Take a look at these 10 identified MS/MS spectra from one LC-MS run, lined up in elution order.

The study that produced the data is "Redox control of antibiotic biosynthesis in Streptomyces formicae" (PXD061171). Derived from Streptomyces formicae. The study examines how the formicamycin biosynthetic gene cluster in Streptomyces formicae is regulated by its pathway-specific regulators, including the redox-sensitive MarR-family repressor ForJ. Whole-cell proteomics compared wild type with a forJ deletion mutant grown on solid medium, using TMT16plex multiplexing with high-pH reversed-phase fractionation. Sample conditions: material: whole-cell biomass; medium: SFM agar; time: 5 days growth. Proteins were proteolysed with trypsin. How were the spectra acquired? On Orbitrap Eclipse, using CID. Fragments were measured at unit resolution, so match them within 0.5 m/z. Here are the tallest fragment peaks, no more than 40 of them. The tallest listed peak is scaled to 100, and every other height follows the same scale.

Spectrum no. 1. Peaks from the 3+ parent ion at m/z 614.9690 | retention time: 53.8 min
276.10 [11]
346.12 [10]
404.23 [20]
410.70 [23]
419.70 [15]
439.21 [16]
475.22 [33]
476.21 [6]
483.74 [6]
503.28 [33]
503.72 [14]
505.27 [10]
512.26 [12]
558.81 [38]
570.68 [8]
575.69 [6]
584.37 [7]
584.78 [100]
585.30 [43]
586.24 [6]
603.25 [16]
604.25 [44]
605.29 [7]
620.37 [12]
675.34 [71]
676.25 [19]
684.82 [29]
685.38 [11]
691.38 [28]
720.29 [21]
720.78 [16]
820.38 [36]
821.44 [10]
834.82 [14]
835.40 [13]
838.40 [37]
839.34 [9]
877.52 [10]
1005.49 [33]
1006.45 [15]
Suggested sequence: (tmtpro)-EAWEGQYAEAQTR, probability 99%
Monoisotopic mass: 1841.8869 Da
Error: -0.9 ppm
Identified fragments:
* 276.10 = y(2)
* 404.23 = y(3)
* 410.70 = y(7)-H2O++ or b(4)++
* 419.70 = y(7)++
* 439.21 = b(5)++
* 475.22 = y(4)
* 476.21 = y(4) isotope
* 483.74 = y(8)++
* 503.28 = b(6)++
* 505.27 = b(2)
* 512.26 = y(9)++
* 575.69 = b(7)-H2O++
* 584.78 = b(7)++
* 604.25 = y(5)
* 605.29 = y(5) isotope
* 620.37 = b(8)++
* 675.34 = y(6)
* 676.25 = y(6) isotope
* 684.82 = b(9)++
* 691.38 = b(3)
* 720.29 = b(10)++
* 820.38 = b(4)
* 821.44 = b(4) isotope
* 834.82 = b(12)++
* 838.40 = y(7)
* 839.34 = y(7) isotope
* 877.52 = b(5)
* 1005.49 = b(6)
* 1006.45 = b(6) isotope

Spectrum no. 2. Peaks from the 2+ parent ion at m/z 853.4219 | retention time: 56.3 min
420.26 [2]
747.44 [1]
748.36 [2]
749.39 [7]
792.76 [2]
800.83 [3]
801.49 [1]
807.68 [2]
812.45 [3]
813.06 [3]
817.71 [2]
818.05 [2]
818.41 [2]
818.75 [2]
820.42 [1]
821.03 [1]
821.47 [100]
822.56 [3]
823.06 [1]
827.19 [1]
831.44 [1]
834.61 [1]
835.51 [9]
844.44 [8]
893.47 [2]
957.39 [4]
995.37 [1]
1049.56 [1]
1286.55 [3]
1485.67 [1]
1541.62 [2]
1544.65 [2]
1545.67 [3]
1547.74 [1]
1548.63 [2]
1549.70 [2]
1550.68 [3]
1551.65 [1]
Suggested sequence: (tmtpro)-DLTDSVNTM(ox)AYR, probability 90%
Monoisotopic mass: 1704.8313 Da
Error: -1.2 ppm
Identified fragments:
* 420.26 = b(1)
* 749.39 = b(4)
* 818.41 = b(5)-H2O
* 844.44 = parent-H2O++
* 957.39 = y(8)
* 1049.56 = b(7)
* 1286.55 = y(11)

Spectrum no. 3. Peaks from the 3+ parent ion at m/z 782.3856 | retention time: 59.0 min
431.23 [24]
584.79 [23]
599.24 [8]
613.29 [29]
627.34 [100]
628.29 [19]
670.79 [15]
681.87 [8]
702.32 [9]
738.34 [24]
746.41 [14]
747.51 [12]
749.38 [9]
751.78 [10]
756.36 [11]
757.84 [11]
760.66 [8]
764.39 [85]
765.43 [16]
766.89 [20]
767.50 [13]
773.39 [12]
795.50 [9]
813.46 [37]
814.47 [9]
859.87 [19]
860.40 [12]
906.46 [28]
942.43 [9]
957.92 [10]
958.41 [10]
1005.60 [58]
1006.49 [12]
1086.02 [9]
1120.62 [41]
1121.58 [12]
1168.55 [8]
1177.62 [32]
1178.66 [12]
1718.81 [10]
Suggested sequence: (tmtpro)-LETEEVDGPEEGEPVGQAR, probability 99%
Monoisotopic mass: 2344.1355 Da
Error: -0.2 ppm
Identified fragments:
* 431.23 = y(4)
* 584.79 = y(11)++
* 613.29 = y(12)++
* 627.34 = y(6)
* 628.29 = y(6) isotope
* 670.79 = y(13)++
* 702.32 = b(10)++
* 738.34 = y(7)-H2O
* 749.38 = a(4)
* 756.36 = y(7)
* 757.84 = b(11)-H2O++
* 766.89 = b(11)++
* 795.50 = b(12)++ or y(8)-H2O
* 813.46 = y(8)
* 814.47 = y(8) isotope
* 859.87 = b(13)++
* 906.46 = b(5)
* 942.43 = y(9)
* 958.41 = b(15)++
* 1005.60 = b(6)
* 1006.49 = b(6) isotope
* 1086.02 = b(18)++
* 1120.62 = b(7)
* 1121.58 = b(7) isotope
* 1168.55 = y(11)
* 1177.62 = b(8)
* 1178.66 = b(8) isotope
* 1718.81 = b(13)

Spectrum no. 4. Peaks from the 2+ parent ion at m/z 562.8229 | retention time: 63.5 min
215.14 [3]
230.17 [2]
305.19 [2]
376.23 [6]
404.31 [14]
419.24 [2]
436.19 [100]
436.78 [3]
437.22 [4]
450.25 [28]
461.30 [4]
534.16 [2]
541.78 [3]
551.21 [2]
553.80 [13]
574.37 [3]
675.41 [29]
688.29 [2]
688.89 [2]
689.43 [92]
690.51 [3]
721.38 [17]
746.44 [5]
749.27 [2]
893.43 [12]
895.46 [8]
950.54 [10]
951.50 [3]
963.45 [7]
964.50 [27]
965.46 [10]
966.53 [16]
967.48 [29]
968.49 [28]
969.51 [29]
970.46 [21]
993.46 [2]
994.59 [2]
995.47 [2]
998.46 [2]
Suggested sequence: (tmtpro)-ALADFAGR, probability 90%
Monoisotopic mass: 1123.6310 Da
Error: +0.2 ppm
Identified fragments:
* 215.14 = y(2)-NH3
* 376.23 = b(1)
* 450.25 = y(4)
* 461.30 = a(2)
* 553.80 = parent-H2O++
* 675.41 = b(4)
* 749.27 = y(7)
* 893.43 = b(6)
* 950.54 = b(7)
* 951.50 = b(7) isotope

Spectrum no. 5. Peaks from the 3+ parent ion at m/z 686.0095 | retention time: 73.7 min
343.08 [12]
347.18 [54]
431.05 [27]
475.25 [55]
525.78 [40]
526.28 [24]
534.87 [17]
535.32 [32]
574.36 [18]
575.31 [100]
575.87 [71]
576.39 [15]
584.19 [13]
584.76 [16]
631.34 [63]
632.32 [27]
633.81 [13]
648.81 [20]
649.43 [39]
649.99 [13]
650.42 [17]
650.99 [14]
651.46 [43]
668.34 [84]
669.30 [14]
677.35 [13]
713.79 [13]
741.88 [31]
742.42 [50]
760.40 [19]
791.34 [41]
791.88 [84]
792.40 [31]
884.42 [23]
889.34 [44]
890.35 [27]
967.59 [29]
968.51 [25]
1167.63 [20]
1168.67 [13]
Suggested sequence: (tmtpro)-GDEFTITVEEGVQGDR, probability 90%
Monoisotopic mass: 2055.0081 Da
Error: -0.7 ppm
Identified fragments:
* 347.18 = y(3)
* 475.25 = y(4)
* 534.87 = b(7)++
* 574.36 = y(5)
* 575.31 = b(8)-H2O++
* 584.76 = b(8)++
* 631.34 = y(6)
* 632.32 = y(6) isotope
* 648.81 = b(9)++
* 713.79 = b(10)++
* 741.88 = b(11)++
* 760.40 = y(7)
* 791.88 = b(12)++
* 884.42 = b(14)++
* 889.34 = y(8)
* 890.35 = y(8) isotope
* 967.59 = b(6)
* 1167.63 = b(8)
* 1168.67 = b(8) isotope

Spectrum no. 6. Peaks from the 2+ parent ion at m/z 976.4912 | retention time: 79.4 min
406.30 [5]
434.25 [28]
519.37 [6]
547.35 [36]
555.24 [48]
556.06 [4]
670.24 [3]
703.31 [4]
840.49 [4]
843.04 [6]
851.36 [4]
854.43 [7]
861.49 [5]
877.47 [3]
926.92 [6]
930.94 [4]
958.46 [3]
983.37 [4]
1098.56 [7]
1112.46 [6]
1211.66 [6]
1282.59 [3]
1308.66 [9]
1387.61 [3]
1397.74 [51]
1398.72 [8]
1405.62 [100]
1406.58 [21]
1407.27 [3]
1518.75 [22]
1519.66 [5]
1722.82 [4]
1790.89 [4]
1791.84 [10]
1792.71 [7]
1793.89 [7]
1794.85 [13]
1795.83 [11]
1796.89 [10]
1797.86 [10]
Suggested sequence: (tmtpro)-ELPPVEELADGC(cam)YR, probability 99%
Monoisotopic mass: 1950.9682 Da
Error: -0.2 ppm
Identified fragments:
* 406.30 = a(1)
* 434.25 = b(1)
* 519.37 = a(2)
* 547.35 = b(2)
* 555.24 = y(4)
* 556.06 = y(4) isotope
* 670.24 = y(5)
* 703.31 = y(12)++
* 840.49 = b(5)
* 854.43 = y(7)
* 983.37 = y(8)
* 1098.56 = b(7)
* 1112.46 = y(9)
* 1211.66 = b(8)
* 1282.59 = b(9)
* 1308.66 = y(11)
* 1387.61 = y(12)-H2O
* 1397.74 = b(10)
* 1398.72 = b(10) isotope
* 1405.62 = y(12)
* 1406.58 = y(12) isotope
* 1518.75 = y(13)
* 1519.66 = y(13) isotope

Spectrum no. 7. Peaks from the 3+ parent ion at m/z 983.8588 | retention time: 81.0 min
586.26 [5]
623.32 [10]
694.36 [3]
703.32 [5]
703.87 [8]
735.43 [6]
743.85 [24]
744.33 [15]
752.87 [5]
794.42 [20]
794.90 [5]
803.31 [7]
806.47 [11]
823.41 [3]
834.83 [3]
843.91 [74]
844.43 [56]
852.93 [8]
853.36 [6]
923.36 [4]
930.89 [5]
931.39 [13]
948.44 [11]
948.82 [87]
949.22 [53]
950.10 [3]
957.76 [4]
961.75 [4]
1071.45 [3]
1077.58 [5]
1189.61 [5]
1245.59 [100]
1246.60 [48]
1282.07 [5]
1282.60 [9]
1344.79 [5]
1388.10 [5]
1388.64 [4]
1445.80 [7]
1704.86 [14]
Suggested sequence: (tmtpro)-FSPVAPNTADTVTVPAGYEQNVVIR, probability 90%
Monoisotopic mass: 2948.5568 Da
Error: -0.8 ppm
Identified fragments:
* 623.32 = y(11)++
* 703.32 = b(11)++
* 735.43 = b(4)
* 743.85 = b(12)-H2O++
* 752.87 = b(12)++
* 794.42 = b(13)-H2O++
* 806.47 = b(5)
* 823.41 = y(15)++
* 843.91 = b(14)-H2O++
* 852.93 = b(14)++
* 1077.58 = y(9)
* 1189.61 = b(9)
* 1245.59 = y(11)
* 1246.60 = y(11) isotope
* 1282.60 = b(22)++
* 1344.79 = y(12)
* 1445.80 = y(13)
* 1704.86 = b(14)

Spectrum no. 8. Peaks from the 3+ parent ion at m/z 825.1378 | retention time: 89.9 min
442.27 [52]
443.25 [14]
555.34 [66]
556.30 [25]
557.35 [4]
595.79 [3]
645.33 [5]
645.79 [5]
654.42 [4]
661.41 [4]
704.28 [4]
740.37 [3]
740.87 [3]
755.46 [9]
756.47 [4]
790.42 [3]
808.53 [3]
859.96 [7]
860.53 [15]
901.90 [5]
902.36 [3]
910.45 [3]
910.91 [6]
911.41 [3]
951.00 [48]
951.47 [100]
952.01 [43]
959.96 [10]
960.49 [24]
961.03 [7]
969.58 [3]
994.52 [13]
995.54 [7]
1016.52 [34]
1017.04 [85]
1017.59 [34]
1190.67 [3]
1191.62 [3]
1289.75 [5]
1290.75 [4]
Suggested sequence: (tmtpro)-GTVVFGEPVVSQDVTVIPVAR, probability 99%
Monoisotopic mass: 2472.3913 Da
Error: +0.1 ppm
Identified fragments:
* 442.27 = y(4)
* 443.25 = y(4) isotope
* 555.34 = y(5)
* 556.30 = y(5) isotope
* 645.33 = b(10)++
* 654.42 = y(6)
* 661.41 = b(4)
* 740.87 = y(14)++
* 755.46 = y(7)
* 756.47 = y(7) isotope
* 790.42 = b(5)-H2O
* 808.53 = b(5)
* 859.96 = b(14)++
* 910.45 = b(15)++
* 951.00 = b(16)-H2O++
* 960.49 = b(16)++
* 969.58 = y(9)
* 994.52 = b(7)
* 995.54 = b(7) isotope
* 1017.04 = b(17)++
* 1190.67 = b(9)
* 1191.62 = b(9) isotope
* 1289.75 = b(10)
* 1290.75 = b(10) isotope

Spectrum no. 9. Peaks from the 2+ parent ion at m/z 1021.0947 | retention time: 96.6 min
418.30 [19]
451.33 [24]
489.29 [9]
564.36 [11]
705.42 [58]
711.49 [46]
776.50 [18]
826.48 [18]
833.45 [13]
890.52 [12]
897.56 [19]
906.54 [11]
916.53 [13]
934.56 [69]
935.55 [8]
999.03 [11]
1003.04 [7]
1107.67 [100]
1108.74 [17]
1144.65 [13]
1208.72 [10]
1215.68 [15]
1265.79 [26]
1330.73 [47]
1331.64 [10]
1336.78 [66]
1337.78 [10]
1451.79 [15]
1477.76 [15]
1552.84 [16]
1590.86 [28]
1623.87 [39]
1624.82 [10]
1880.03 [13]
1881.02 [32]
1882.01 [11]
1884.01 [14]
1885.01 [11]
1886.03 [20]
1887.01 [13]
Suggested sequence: (tmtpro)-IATDAGTPLADFLK(tmtpro), probability 99%
Monoisotopic mass: 2040.1752 Da
Error: -0.2 ppm
Identified fragments:
* 418.30 = b(1)
* 451.33 = y(1)
* 489.29 = b(2)
* 564.36 = y(2)
* 705.42 = b(4)
* 711.49 = y(3)
* 776.50 = b(5)
* 826.48 = y(4)
* 833.45 = b(6)
* 897.56 = y(5)
* 906.54 = a(7)
* 916.53 = b(7)-H2O
* 934.56 = b(7)
* 935.55 = b(7) isotope
* 1107.67 = y(7)
* 1108.74 = y(7) isotope
* 1144.65 = b(9)
* 1208.72 = y(8)
* 1215.68 = b(10)
* 1265.79 = y(9)
* 1330.73 = b(11)
* 1331.64 = b(11) isotope
* 1336.78 = y(10)
* 1337.78 = y(10) isotope
* 1451.79 = y(11)
* 1477.76 = b(12)
* 1552.84 = y(12)
* 1590.86 = b(13)
* 1623.87 = y(13)
* 1624.82 = y(13) isotope

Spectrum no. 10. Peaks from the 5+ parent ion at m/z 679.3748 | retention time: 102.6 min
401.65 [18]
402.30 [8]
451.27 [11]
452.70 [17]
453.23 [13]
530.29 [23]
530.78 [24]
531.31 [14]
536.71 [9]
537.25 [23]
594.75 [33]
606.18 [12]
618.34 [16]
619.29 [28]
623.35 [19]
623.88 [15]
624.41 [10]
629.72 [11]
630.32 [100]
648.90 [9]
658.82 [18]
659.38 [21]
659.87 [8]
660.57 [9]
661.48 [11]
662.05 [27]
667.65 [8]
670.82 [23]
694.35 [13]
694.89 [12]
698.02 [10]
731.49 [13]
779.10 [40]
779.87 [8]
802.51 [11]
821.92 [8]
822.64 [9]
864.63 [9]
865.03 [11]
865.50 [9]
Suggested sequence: (tmtpro)-ALELAQEYDLDLVEVAANARPPVC(cam)K(tmtpro), probability 90%
Monoisotopic mass: 3391.8307 Da
Error: +2.0 ppm
Identified fragments:
* 451.27 = y(1)
* 618.34 = b(3)
* 731.49 = b(4)
* 779.10 = y(18)+++
* 802.51 = b(5)